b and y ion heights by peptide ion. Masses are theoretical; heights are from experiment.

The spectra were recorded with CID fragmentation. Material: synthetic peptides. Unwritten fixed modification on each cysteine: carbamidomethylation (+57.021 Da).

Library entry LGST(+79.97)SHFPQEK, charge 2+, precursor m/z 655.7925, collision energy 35
* 258.145 9 <b3>
* 276.155 5 <y2>
* 393.201 3 <y6²⁺>
* 404.214 4 <y3>
* 405.663 1 <b7²⁺>
* 436.717 2 <y7²⁺>
* 439.159 4 <b4>
* 501.267 100 <y4>
* 518.218 1 <b9²⁺>
* 526.191 4 <b5>
* 527.224 6 <y8²⁺>
* 570.740 9 <y9²⁺>
* 582.740 9 <b10²⁺>
* 599.250 19 <y10²⁺>
* 648.335 31 <y5>
* 663.250 5 <b6>
* 785.394 17 <y6>
* 810.318 51 <b7>
* 872.426 26 <y7>
* 907.371 3 <b8>
* 1035.430 6 <b9>
* 1164.472 12 <b10>

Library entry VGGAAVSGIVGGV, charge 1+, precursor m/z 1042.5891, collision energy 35
* 356.193 3 <b5>
* 455.261 6 <b6>
* 501.303 2 <y6>
* 542.293 6 <b7>
* 588.335 21 <y7>
* 599.315 6 <b8>
* 687.404 9 <y8>
* 712.399 90 <b9>
* 758.441 6 <y9>
* 811.467 100 <b10>
* 829.478 2 <y10>
* 868.489 41 <b11>
* 886.499 8 <y11>
* 925.510 94 <b12>
* 943.521 8 <y12>

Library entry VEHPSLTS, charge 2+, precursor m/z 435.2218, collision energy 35
* 207.098 17 <y2>
* 229.118 2 <b2>
* 275.635 2 <b5²⁺>
* 320.182 7 <y3>
* 321.166 2 <y6²⁺>
* 332.177 1 <b6²⁺>
* 366.177 17 <b3>
* 382.701 100 <b7²⁺>
* 385.688 4 <y7²⁺>
* 407.214 7 <y4>
* 463.230 2 <b4>
* 504.266 16 <y5>
* 550.262 4 <b5>
* 641.325 6 <y6>
* 663.346 38 <b6>
* 764.394 71 <b7>
* 770.368 2 <y7>

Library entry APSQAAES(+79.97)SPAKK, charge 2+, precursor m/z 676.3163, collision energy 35
* 256.129 2 <b3>
* 275.208 4 <y2>
* 346.245 3 <y3>
* 384.188 7 <b4>
* 443.298 24 <y4>
* 455.225 6 <b5>
* 484.726 2 <y9²⁺>
* 526.262 4 <b6>
* 530.330 21 <y5>
* 548.755 8 <y10²⁺>
* 592.271 100 <y11²⁺>
* 603.264 2 <b12²⁺>
* 640.798 8 <y12²⁺>
* 655.305 17 <b7>
* 697.328 13 <y6>
* 826.371 3 <y7>
* 897.408 14 <y8>
* 968.445 10 <y9>
* 1077.425 3 <b11>
* 1096.503 1 <y10>
* 1183.535 5 <y11>
* 1205.520 7 <b12>

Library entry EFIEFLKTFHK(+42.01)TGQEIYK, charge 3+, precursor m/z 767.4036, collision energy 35
* 277.118 15 <b2>
* 310.176 14 <y2>
* 340.684 3 <y5²⁺>
* 369.195 4 <y6²⁺>
* 390.202 10 <b3>
* 419.719 2 <y7²⁺>
* 423.260 8 <y3>
* 454.250 4 <b7²⁺>
* 504.774 8 <b8²⁺>
* 519.245 10 <b4>
* 552.303 8 <y4>
* 573.301 26 <y9²⁺>
* 578.308 2 <b9²⁺>
* 646.835 21 <y10²⁺>
* 666.313 19 <b5>
* 680.361 14 <y5>
* 697.359 57 <y11²⁺>
* 731.890 33 <b11²⁺>
* 737.383 43 <y6>
* 761.407 28 <y12²⁺>
* 779.397 8 <b6>
* 782.414 3 <b12²⁺>
* 810.925 6 <b13²⁺>
* 817.949 90 <y13²⁺>
* 838.430 73 <y7>
* 874.954 6 <b14²⁺>
* 891.483 95 <y14²⁺>
* 907.492 9 <b7>
* 939.475 18 <b15²⁺>
* 956.004 100 <y15²⁺>
* 996.017 12 <b16²⁺>
* 1008.540 48 <b8>
* 1012.546 97 <y16²⁺>
* 1077.549 17 <b17²⁺>
* 1086.080 7 <y17²⁺>
* 1145.595 10 <y9>
* 1155.609 10 <b9>
* 1292.663 10 <y10>
* 1393.711 3 <y11>

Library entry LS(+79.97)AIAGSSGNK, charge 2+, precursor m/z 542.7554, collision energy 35
* 261.156 4 <y2>
* 281.090 7 <b2>
* 318.177 5 <y3>
* 352.127 7 <b3>
* 367.196 32 <y8²⁺>
* 402.714 1 <y9²⁺>
* 405.209 14 <y4>
* 465.211 32 <b4>
* 486.213 14 <y10²⁺>
* 492.241 11 <y5>
* 536.248 2 <b5>
* 549.263 38 <y6>
* 593.269 2 <b6>
* 620.300 100 <y7>
* 680.302 2 <b7>
* 733.384 14 <y8>
* 804.421 15 <y9>
* 824.355 1 <b9>
* 938.398 4 <b10>
* 971.419 5 <y10>

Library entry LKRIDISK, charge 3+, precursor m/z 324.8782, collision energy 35
* 147.113 5 <y1>
* 199.647 5 <b3²⁺>
* 234.145 5 <y2>
* 242.186 5 <b2>
* 256.189 2 <b4²⁺>
* 313.703 32 <b5²⁺>
* 347.229 15 <y3>
* 366.224 40 <y6²⁺>
* 370.245 6 <b6²⁺>
* 398.287 2 <b3>
* 413.761 10 <b7²⁺>
* 430.272 100 <y7²⁺>
* 462.256 3 <y4>
* 626.398 3 <b5>

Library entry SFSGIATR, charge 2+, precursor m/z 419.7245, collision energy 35
* 175.119 4 <y1>
* 235.108 43 <b2>
* 276.167 6 <y2>
* 302.674 2 <y6²⁺>
* 322.140 9 <b3>
* 347.204 29 <y3>
* 376.208 3 <y7²⁺>
* 379.161 2 <b4>
* 460.288 5 <y4>
* 492.245 13 <b5>
* 517.309 16 <y5>
* 563.282 4 <b6>
* 604.341 100 <y6>
* 664.330 2 <b7>

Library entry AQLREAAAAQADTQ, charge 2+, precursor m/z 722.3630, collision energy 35
* 248.124 10 <y2>
* 363.151 8 <y3>
* 434.188 15 <y4>
* 441.743 1 <b9²⁺>
* 469.288 5 <b4>
* 505.773 3 <b10²⁺>
* 541.291 4 <b11²⁺>
* 562.247 54 <y5>
* 598.331 10 <b5>
* 622.815 8 <y12²⁺>
* 633.284 46 <y6>
* 649.328 72 <b13²⁺>
* 669.368 27 <b6>
* 686.844 6 <y13²⁺>
* 704.321 40 <y7>
* 740.405 42 <b7>
* 775.358 18 <y8>
* 811.442 74 <b8>
* 846.395 4 <y9>
* 882.479 100 <b9>
* 975.438 4 <y10>
* 1010.538 65 <b10>
* 1081.575 35 <b11>
* 1131.539 3 <y11>
* 1196.602 30 <b12>
* 1244.623 4 <y12>
* 1297.650 18 <b13>

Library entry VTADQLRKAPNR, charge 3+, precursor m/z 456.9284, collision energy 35
* 175.119 2 <y1>
* 201.123 8 <b2>
* 371.228 3 <y6²⁺>
* 386.215 5 <y3>
* 387.187 5 <b4>
* 392.719 2 <b7²⁺>
* 427.770 11 <y7²⁺>
* 491.799 8 <y8²⁺>
* 492.285 12 <b9²⁺>
* 540.812 1 <b10²⁺>
* 549.312 8 <y9²⁺>
* 584.831 100 <y10²⁺>
* 585.347 75 <y5>
* 597.833 1 <b11²⁺>
* 628.330 1 <b6>
* 635.355 39 <y11²⁺>
* 741.448 1 <y6>